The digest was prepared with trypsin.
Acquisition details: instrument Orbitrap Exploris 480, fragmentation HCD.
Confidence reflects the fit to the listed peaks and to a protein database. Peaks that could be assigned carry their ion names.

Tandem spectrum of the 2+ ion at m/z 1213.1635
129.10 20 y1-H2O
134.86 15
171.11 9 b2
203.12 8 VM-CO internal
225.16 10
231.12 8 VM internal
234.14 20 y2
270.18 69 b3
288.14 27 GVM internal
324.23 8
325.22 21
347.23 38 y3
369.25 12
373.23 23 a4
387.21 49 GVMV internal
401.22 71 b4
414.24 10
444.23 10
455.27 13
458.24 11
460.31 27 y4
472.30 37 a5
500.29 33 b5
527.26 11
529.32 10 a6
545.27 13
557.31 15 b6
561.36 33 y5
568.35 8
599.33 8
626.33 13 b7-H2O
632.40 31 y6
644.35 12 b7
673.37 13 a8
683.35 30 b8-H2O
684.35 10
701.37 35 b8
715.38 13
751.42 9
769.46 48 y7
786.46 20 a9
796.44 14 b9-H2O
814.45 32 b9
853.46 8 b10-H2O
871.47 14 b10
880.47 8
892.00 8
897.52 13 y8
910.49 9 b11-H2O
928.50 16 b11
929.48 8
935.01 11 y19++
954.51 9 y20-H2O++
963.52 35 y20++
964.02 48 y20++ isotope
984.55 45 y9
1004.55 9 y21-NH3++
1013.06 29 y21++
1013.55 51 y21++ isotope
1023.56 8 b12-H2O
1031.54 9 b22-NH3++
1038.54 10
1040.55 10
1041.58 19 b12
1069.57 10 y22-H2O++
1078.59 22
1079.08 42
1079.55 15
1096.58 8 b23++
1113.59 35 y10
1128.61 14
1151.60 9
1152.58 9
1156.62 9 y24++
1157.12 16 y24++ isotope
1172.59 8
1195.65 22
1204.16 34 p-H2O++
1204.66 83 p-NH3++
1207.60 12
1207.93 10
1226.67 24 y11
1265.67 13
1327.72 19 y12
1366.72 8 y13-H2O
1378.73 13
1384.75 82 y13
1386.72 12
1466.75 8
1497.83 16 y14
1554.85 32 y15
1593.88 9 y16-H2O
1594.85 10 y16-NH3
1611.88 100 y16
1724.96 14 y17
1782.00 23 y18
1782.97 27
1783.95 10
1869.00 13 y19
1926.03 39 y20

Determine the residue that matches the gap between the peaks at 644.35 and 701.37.
With a residue mass of 57.02, glycine (G) matches the gap of 57.02.

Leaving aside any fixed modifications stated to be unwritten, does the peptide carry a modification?
Negative.

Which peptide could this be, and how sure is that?
IGVMVGSGIGGLGTLESQHATLLSK - 99%

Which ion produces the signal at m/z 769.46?
The ion at m/z 769.46 is y7, corresponding to the last 7 residues (HATLLSK), charge 1+.

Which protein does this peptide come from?
3-oxoacyl-[acyl-carrier-protein] synthase 2 (Amuc_1327, B2UKM8), residues 102 to 126.

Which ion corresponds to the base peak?
Assignment for m/z 1611.88: y16, i.e. the last 16 residues (GGLGTLESQHATLLSK), charge 1+.

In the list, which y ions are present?
y2, y3, y4, y5, y6, y7, y8, y9, y10, y11, y12, y13, y14, y15, y16, y17, y18, y19, y20, y21 and y24.